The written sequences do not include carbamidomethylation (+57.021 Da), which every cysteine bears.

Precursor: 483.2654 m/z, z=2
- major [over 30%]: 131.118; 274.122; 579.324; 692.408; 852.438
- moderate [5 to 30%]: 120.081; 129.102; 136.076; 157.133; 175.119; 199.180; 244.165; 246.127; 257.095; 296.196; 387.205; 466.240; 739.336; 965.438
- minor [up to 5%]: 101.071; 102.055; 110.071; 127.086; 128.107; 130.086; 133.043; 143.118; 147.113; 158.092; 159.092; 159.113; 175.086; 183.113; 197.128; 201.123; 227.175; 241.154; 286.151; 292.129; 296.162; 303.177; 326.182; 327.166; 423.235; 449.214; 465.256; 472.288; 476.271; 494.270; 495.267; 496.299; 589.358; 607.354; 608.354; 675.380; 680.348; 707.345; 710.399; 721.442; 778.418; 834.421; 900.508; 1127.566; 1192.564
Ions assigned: 175.119 = y(1); 303.177 = y(2); 466.240 = y(3); 579.324 = y(4); 692.408 = y(5); 852.438 = y(6); 274.122 = b(2); 387.205 = b(3); 158.092 = y(1)-NH3; 286.151 = y(2)-NH3; 449.214 = y(3)-NH3; 675.380 = y(5)-NH3; 246.127 = a(2); 199.180 = internal LL-CO; 227.175 = internal LL; 292.129 = internal YQ; 101.071 = immonium Q; 133.043 = immonium C(cam); 136.076 = immonium Y
Top hit: LCLLYQR
Match probability: 0.99
Modifications: only the fixed ones
Theoretical neutral mass: 964.5164 Da
Precursor error: -0.2 ppm
Matched intensity: 66%
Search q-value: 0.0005

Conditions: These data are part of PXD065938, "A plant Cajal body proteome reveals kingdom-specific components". The sample was obtained from Nicotiana benthamiana. Conditions of this sample: material: leaf nuclear fractions and isolated Cajal bodies; extract: fluorescence-activated sorted nuclei and particles, crosslink reversed; method: label-free, Orbitrap Exploris 480, top20 HCD; pooled peak list. The protease used was trypsin. Fragments with a clear isotope pattern were recalculated as singly charged ions.